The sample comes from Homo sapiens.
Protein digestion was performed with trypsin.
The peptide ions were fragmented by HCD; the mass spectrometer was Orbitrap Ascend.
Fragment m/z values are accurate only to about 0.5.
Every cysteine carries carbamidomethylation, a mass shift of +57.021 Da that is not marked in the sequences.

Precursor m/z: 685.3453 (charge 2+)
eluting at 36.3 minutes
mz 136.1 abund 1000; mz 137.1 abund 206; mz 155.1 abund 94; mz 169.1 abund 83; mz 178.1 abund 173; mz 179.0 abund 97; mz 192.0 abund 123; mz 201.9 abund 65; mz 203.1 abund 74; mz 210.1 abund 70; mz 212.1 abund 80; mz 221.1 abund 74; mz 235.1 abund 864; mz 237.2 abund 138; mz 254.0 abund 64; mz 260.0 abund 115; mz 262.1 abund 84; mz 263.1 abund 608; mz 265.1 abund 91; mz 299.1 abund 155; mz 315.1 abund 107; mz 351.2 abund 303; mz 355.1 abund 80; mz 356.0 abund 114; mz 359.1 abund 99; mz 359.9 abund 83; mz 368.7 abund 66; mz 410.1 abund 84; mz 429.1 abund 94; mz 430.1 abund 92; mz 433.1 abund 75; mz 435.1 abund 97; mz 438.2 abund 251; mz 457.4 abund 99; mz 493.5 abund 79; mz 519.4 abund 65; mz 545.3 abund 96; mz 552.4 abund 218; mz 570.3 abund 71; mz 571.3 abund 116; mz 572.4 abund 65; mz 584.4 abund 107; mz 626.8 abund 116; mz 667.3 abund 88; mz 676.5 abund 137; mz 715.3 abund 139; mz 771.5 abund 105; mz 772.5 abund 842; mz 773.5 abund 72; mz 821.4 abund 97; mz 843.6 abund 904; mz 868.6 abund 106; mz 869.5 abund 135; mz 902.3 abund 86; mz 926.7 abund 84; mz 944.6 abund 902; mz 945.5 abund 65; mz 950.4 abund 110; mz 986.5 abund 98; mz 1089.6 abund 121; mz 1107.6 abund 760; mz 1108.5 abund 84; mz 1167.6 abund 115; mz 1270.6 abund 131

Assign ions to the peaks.
155.1  y(1)
254.0  y(2)
351.2  y(3)
438.2  y(4)
552.4  y(5)
715.3  y(6)
772.5  y(7)
843.6  y(8)
944.6  y(9)
1107.6  y(10)
1270.6  y(11)
263.1  b(2)
237.2  y(2)-17
1089.6  y(10)-18
235.1  a(2)
570.3  a(5)
676.5  p-18^2
136.1  Imm-Y
773.5  y(7) iso1
945.5  y(9) iso1
1108.5  y(10) iso1

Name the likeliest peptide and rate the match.
VYYTAGYNSPVK(+8.01)
Confidence: secure, 99%
Next best: nothing close

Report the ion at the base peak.
For m/z 136.1, the assignment is Imm-Y: the immonium ion of tyrosine.

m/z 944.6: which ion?
For m/z 944.6, the assignment is y(9): the last 9 residues (TAGYNSPVK), charge 1+.